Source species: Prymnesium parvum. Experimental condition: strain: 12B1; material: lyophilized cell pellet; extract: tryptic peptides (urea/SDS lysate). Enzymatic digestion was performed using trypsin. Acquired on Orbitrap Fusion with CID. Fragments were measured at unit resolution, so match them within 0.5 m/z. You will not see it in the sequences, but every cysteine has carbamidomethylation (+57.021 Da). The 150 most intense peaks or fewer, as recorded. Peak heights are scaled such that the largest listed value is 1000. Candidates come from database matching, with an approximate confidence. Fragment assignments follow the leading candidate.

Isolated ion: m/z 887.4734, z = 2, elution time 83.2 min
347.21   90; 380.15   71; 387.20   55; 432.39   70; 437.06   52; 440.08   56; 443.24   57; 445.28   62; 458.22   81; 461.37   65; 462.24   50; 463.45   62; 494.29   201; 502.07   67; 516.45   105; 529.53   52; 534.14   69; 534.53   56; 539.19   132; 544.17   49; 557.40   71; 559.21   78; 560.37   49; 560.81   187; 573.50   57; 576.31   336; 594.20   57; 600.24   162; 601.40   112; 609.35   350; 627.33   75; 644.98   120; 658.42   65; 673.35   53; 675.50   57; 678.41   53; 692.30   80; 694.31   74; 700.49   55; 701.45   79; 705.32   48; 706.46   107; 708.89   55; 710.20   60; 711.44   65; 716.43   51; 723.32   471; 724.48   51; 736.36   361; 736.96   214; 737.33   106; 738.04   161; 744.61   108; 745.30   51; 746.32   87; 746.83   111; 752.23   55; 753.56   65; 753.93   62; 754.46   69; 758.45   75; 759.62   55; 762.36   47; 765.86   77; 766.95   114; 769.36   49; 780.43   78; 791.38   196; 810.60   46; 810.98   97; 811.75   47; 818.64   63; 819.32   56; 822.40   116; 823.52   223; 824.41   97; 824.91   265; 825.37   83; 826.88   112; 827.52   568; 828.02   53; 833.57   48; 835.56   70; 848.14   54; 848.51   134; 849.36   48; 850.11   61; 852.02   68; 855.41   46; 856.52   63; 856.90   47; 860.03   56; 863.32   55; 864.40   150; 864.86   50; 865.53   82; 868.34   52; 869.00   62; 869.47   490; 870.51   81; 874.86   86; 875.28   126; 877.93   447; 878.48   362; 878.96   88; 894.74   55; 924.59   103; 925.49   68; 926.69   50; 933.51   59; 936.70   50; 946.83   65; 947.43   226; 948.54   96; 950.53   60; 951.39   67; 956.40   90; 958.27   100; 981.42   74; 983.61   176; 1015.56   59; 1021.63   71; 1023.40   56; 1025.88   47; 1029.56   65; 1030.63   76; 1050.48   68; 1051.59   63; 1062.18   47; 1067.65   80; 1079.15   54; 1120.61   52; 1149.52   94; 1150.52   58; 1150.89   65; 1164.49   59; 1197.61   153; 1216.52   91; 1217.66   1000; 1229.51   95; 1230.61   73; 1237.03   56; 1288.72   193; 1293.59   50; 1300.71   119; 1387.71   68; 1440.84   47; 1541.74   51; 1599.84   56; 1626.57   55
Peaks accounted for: y4 at 516.45, y7 +PVD at 827.52, y9 +GV at 983.61, y10 +H at 1120.61, y10(2+) at 560.81, y11 +P at 1217.66, y11(2+) at 609.35, y12 +A at 1288.72, y12(2+) at 644.98, y13 +V at 1387.71, b4 at 387.20, b6 +VA at 557.40, b8 +PH at 791.38, b9 +G at 848.51, b10 +V at 947.43, b16 at 1599.84, a5 at 458.22, precursor-18(2+) at 878.48, b9+i at 849.36, b10+i at 948.54
Matches: {"GTEVVAPHGVPVDLLDR": 0.99}
Modified residues: none | Error: -5.5 ppm | Backbone bonds with an ion: 9 of 16 | Protein match: RuvB-like helicase (AB1Y20_020342, A0AB34JUE7) | Protein's organism: Prymnesium parvum | Order taken from the database: G1-V4, P11-D13, L14-D16